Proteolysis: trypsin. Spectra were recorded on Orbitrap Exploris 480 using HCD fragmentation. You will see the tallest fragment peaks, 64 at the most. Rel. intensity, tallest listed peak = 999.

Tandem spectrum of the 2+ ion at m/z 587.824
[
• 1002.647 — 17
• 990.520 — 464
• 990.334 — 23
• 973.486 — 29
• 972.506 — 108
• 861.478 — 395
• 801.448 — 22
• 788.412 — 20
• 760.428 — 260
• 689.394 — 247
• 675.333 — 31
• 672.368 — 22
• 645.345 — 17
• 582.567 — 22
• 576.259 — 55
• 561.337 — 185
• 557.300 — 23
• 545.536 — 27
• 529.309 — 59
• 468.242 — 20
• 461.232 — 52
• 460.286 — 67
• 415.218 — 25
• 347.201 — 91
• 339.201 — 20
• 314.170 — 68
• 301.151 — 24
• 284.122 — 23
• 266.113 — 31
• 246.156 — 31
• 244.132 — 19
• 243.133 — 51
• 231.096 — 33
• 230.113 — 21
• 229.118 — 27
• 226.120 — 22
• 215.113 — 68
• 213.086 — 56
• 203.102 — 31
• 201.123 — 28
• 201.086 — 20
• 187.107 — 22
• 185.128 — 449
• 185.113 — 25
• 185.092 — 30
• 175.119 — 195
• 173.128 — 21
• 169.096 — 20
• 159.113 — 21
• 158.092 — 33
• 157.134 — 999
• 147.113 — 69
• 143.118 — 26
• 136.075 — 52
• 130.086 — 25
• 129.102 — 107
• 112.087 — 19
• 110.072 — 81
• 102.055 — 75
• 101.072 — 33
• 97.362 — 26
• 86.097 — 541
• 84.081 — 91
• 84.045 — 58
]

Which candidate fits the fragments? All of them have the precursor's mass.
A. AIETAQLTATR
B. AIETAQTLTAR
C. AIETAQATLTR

AIETAQTLTAR, candidate B. Matched b and y ions: 10 for A, 12 for B and 9 for C.

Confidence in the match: 99%
Peak assignments:
84.045 → immonium E-18
86.097 → immonium L/I
101.072 → immonium Q
102.055 → immonium E
112.087 → immonium R-17
157.134 → a2
158.092 → y1-17
175.119 → y1
185.128 → b2
203.102 → int(ET-28)
213.086 → int(ET-18)
230.113 → int(QT)
231.096 → int(ET)
243.133 → int(IE)
246.156 → y2
301.151 → int(TAQ)
314.170 → b3
347.201 → y3
415.218 → b4
460.286 → y4
468.242 → b5-18
561.337 → y5
672.368 → y6-17
689.394 → y6
760.428 → y7
861.478 → y8
972.506 → y9-18
973.486 → y9-17
990.520 → y9